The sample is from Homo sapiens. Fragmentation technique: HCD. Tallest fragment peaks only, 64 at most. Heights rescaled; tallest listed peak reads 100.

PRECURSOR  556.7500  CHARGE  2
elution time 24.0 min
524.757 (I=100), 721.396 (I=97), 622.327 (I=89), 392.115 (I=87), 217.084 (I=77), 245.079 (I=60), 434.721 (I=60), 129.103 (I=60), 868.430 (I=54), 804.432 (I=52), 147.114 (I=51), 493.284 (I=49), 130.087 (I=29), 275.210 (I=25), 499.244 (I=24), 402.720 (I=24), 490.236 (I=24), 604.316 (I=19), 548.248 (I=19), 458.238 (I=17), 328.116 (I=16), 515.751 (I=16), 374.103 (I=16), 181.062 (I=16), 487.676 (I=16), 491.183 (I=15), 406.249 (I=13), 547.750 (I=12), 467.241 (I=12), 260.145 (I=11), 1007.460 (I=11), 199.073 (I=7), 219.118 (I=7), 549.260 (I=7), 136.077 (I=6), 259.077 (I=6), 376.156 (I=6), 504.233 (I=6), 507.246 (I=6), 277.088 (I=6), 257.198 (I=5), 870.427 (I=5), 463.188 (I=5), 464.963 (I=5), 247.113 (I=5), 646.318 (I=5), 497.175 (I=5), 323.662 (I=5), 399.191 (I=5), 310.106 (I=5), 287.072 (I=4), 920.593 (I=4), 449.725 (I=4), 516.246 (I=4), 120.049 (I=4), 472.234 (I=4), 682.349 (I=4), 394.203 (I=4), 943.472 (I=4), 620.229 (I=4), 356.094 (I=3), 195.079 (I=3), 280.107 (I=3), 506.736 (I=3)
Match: DEM(ox)VESMKK 90%
Precursor error: -3.1 ppm | Backbone bonds with an ion: 8 of 8 | From protein: 14-3-3 protein epsilon (YWHAE, P62258) | Location: 21-29 | Taxon: Homo sapiens | Measured neutral mass: 1111.485 Da
Identified fragments: y1-H2O (129.103) | y1-NH3 (130.087) | y1 (147.114) | a2 (217.084) | internal M(ox)V-CO (219.118) | b2 (245.079) | internal M(ox)V (247.113) | y2-H2O (257.198) | internal EM(ox)-H2O (259.077) | internal MK (260.145) | y2 (275.210) | internal EM(ox) (277.088) | b3-CH4SO (328.116) | b3-H2O (374.103) | internal EM(ox)V (376.156) | b3 (392.115) | y7-CH4SO²⁺ (402.720) | y3 (406.249) | y7²⁺ (434.721) | a4 (463.188) | y8-CH4SO²⁺ (467.241) | y8-H2O²⁺ (490.236) | b4 (491.183) | y4 (493.284) | y8²⁺ (499.244) | parent-CH4SO²⁺ (524.757) | parent-H2O²⁺ (547.750) | y5-H2O (604.316) | b5 (620.229) | y5 (622.327) | y6 (721.396) | y7-CH4SO (804.432) | y7 (868.430)